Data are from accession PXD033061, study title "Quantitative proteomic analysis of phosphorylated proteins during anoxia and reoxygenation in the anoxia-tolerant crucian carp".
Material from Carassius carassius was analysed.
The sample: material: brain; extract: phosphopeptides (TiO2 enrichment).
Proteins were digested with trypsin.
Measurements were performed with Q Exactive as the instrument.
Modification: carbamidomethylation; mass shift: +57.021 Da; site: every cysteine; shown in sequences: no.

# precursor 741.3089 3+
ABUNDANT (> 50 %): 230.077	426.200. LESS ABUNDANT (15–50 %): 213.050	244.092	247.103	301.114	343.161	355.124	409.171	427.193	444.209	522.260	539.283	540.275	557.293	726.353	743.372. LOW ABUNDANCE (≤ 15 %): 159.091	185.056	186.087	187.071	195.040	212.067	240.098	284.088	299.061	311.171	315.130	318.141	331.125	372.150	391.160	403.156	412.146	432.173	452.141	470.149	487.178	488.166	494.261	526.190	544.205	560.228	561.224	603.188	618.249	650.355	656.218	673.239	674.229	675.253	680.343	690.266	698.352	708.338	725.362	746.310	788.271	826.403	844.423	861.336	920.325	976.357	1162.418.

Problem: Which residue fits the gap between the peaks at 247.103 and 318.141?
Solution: Spacing 71.038 -> alanine (A), residue mass 71.037.

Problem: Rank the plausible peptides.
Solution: DNLTLWTSDQQDDEGGEANN - almost certain, 99%

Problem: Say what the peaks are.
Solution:
159.091,imm W
186.087,internal AN
187.071,internal EG
212.067,b2-H2O
213.050,b2-NH3
230.077,b2
244.092,internal DQ
247.103,y2
301.114,y3-NH3
315.130,internal EAN
318.141,y3
331.125,internal SDQ
343.161,b3
372.150,internal DQQ
426.200,b4-H2O
432.173,internal TSDQ
444.209,b4
487.178,y5-NH3
539.283,b5-H2O
544.205,y6-NH3
557.293,b5
561.224,y6
673.239,y7-NH3
690.266,y7
725.362,b6-H2O
743.372,b6
788.271,y8-NH3
826.403,b7-H2O
844.423,b7
920.325,y9

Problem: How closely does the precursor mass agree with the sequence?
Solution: The error is +0.2 ppm, given a calculated m/z of 741.3087.

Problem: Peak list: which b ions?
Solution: b2, b3, b4, b5, b6 and b7.

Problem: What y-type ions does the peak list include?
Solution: y2, y3, y6, y7 and y9.